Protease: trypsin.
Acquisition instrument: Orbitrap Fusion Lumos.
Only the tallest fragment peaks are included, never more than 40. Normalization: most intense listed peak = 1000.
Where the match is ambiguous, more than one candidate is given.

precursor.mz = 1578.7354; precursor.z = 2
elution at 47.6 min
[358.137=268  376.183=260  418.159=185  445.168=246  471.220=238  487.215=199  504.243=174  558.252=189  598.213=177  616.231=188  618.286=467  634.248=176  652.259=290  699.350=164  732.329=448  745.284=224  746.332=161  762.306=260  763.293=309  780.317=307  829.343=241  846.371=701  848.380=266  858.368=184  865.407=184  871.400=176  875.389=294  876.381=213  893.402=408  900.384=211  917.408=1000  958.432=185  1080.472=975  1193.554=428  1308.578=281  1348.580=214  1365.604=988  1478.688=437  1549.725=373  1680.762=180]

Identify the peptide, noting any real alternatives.
FSTSNDQIISPASQMALGDIYANNNQNDK
Conf.: very strong, 99%
Also possible: n/a

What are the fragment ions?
[(917.408, "y8"), (1365.604, "y12"), (1080.472, "y9"), (846.371, "y7"), (618.286, "y5"), (732.329, "y6"), (1478.688, "y13"), (1193.554, "y10"), (893.402, "b8"), (1549.725, "y14"), (763.293, "b7-NH3"), (780.317, "b7"), (875.389, "b8-H2O"), (652.259, "b6"), (1308.578, "y11"), (358.137, "NDQ internal"), (762.306, "b7-H2O"), (376.183, "y3"), (445.168, "SNDQ internal"), (829.343, "y7-NH3"), (471.220, "NDQI internal"), (1348.580, "y12-NH3"), (876.381, "b8-NH3"), (900.384, "y8-NH3"), (487.215, "y4-NH3"), (418.159, "TSND internal"), (865.407, "a8"), (1680.762, "y15"), (634.248, "b6-H2O"), (504.243, "y4")]

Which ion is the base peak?
For m/z 917.408, the assignment is y8: the last 8 residues (ANNNQNDK), charge 1+.